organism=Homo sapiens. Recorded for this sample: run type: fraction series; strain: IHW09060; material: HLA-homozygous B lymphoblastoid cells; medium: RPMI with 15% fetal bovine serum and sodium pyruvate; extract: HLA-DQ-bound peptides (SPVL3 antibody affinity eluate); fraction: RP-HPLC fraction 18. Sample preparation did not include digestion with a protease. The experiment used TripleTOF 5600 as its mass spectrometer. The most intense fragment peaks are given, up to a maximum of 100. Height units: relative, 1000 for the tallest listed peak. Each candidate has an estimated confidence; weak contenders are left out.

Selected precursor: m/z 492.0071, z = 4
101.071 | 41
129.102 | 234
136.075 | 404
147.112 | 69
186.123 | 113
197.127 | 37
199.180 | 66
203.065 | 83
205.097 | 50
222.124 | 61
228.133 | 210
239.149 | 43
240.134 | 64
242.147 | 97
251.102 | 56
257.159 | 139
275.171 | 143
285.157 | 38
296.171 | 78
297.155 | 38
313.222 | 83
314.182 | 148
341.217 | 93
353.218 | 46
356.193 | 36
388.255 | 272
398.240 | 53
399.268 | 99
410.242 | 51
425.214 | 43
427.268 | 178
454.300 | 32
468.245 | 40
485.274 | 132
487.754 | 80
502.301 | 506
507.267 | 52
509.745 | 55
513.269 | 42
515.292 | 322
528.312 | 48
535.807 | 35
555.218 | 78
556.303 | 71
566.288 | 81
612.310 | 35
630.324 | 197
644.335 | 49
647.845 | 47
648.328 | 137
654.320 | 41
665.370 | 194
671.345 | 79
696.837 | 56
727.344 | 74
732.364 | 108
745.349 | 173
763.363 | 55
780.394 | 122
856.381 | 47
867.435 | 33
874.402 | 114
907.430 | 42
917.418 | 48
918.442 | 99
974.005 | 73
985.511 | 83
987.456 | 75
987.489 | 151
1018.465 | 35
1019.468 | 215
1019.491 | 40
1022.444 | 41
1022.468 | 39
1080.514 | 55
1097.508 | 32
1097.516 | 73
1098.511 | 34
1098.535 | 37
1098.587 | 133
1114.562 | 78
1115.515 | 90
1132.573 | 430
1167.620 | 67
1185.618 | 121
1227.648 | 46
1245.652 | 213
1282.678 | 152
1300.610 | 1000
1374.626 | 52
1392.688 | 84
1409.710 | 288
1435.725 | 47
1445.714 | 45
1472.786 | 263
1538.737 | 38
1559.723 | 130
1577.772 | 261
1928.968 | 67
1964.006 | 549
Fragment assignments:
147.11 → y1
275.17 → y2
388.26 → y3
502.30 → y4
665.37 → y5
780.39 → y6
867.44 → y7
647.85 → y11++
1409.71 → y12
1538.74 → y13
186.12 → b2
314.18 → b3
427.27 → b4
556.30 → b5
671.35 → b6
985.51 → b9
1098.59 → b10
1185.62 → b11
1300.61 → b12
732.36 → b13++
1577.77 → b14
129.10 → y1-H2O
257.16 → y2-H2O
485.27 → y4-NH3
648.33 → y5-NH3
763.36 → y6-NH3
425.21 → y7-H2O++
1392.69 → y12-NH3
696.84 → y12-NH3++
296.17 → b3-H2O
297.16 → b3-NH3
410.24 → b4-NH3
654.32 → b6-NH3
1167.62 → b11-H2O
1282.68 → b12-H2O
1445.71 → b13-H2O
1559.72 → b14-H2O
399.27 → a4
528.31 → a5
487.75 → precursor-NH3++++
203.07 → SD internal
228.13 → NI internal
242.15 → QL internal
356.19 → NIQ internal
101.07 → Imm-Q
136.08 → Imm-Y
Likeliest peptide: GKQLEDGRTLSDYNIQK 0.99
Calculated mass: 1963.9963 Da
Intensity explained: 57%
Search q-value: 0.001
Neutral mass: 1963.999 Da
Residues whose order the peaks leave open: G1-K2, G7-T9